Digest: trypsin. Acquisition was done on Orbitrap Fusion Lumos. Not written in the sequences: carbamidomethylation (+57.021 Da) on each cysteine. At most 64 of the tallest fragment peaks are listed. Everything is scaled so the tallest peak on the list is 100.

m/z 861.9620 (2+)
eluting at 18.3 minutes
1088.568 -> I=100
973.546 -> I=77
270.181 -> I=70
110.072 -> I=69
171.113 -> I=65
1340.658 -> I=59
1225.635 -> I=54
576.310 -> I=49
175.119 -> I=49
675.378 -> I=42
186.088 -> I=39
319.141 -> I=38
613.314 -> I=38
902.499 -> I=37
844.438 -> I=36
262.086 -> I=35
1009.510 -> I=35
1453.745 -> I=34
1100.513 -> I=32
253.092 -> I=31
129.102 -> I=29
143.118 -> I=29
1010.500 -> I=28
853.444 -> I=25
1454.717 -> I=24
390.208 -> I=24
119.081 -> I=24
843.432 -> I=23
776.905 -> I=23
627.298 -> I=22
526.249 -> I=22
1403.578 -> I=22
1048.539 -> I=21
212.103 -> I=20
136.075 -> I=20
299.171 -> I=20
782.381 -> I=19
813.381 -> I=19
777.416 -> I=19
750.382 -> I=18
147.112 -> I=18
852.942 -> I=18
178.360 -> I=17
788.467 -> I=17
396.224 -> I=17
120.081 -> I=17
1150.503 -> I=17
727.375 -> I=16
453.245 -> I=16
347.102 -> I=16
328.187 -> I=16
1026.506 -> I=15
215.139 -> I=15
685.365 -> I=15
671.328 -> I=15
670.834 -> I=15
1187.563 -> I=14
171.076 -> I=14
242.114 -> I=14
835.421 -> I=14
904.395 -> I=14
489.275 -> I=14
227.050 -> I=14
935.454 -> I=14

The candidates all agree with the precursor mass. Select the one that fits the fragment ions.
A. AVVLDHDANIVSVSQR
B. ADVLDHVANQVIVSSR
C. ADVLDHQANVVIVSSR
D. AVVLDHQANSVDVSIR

The peptide is AVVLDHDANIVSVSQR (A). The counts of b and y ions that match are 21 for A, 6 for B, 1 for C and 11 for D.

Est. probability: 99%
What each peak is: 110.07 = imm. H | 143.12 = a2 | 171.11 = b2 | 175.12 = y1 | 186.09 = AN internal | 253.09 = DH internal | 270.18 = b3 | 299.17 = ANI internal | 328.19 = VLD internal | 390.21 = y3 | 489.28 = y4 | 576.31 = y5 | 613.31 = y11²⁺ | 670.83 = y12²⁺ | 675.38 = y6 | 727.38 = y13²⁺ | 750.38 = b7 | 776.91 = y14²⁺ | 788.47 = y7 | 852.94 = precursor-H2O²⁺ | 853.44 = precursor-NH3²⁺ | 902.50 = y8 | 935.45 = b9 | 973.55 = y9 | 1048.54 = b10 | 1088.57 = y10 | 1225.64 = y11 | 1340.66 = y12 | 1453.75 = y13